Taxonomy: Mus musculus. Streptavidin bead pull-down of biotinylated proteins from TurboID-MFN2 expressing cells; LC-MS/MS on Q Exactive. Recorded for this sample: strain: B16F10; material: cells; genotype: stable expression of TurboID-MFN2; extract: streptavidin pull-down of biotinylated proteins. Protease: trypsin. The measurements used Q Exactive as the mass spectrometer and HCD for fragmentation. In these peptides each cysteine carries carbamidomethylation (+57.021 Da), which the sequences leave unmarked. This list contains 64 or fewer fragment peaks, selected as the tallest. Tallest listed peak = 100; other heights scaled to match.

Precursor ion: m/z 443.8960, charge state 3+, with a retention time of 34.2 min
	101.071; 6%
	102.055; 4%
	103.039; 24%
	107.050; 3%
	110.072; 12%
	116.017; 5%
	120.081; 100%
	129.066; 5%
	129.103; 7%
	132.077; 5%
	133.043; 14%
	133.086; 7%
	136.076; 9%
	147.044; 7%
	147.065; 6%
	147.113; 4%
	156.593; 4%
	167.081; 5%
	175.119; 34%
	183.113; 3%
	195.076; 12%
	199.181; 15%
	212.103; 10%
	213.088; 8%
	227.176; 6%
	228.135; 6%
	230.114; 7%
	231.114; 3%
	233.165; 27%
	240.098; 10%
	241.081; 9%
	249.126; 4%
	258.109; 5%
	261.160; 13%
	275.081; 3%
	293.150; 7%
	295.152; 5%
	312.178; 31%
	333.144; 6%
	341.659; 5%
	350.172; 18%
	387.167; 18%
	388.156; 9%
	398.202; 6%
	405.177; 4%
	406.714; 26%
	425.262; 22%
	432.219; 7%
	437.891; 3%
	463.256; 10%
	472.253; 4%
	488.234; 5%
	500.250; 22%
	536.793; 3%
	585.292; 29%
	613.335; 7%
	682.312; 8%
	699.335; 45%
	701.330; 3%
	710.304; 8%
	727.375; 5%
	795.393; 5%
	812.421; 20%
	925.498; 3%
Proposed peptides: {"QEFLLNCLHR": 0.99}
Modifications: only the fixed ones | Calculated monoisotopic mass: 1328.6659 Da | Share of listed intensity explained: 77% | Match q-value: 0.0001 | From protein: RalA-binding protein 1 (Ralbp1, Q62172) | Residues: 405-414 | Organism: Mus musculus | Precursor neutral mass: 1328.666 Da | Order not shown by the fragments: Q1-E2
Fragment annotation: 120.081 imm. F; 699.335 y(5); 175.119 y(1); 312.178 y(2); 585.292 y(4); 233.165 int. FL-CO; 406.714 y(6)^2; 500.250 b(4)-H2O; 425.262 y(3); 812.421 y(6); 387.167 b(3)-H2O; 350.172 y(5)^2; 199.181 int. LL-CO; 133.043 imm. C(cam); 261.160 int. FL; 110.072 imm. H; 463.256 y(7)^2; 240.098 b(2)-H2O; 241.081 b(2)-NH3; 682.312 y(5)-NH3; 613.335 b(5)-H2O; 293.150 y(4)^2; 230.114 a(2); 101.071 a(1); 228.135 int. LN; 398.202 y(6)-NH3^2; 227.176 int. LL; 258.109 b(2); 795.393 y(6)-NH3; 341.659 y(5)-NH3^2; 295.152 y(2)-NH3; 727.375 b(6)-H2O; 156.593 y(2)^2; 102.055 imm. E; 405.177 b(3); 536.793 y(8)^2; 437.891 precursor-H2O^3; 275.081 int. NC; 925.498 y(7)